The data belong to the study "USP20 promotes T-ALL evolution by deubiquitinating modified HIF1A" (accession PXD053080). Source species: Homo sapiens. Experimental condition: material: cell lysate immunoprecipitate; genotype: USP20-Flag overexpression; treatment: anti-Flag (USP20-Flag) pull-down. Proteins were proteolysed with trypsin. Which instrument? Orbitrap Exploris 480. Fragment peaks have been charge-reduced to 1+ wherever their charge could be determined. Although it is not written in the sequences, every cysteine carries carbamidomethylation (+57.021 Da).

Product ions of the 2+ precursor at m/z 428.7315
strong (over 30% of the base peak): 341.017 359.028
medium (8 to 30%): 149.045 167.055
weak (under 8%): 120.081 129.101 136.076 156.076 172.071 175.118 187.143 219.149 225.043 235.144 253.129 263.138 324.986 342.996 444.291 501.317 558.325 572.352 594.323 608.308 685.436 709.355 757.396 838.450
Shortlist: {"VYVIEPH": "70%"}
Neutral mass: 855.448 Da
Peak identities:
ion	m/z
y2	253.129
a2	235.144
immonium Y	136.076
y5	594.323
b2	263.138
y1	156.076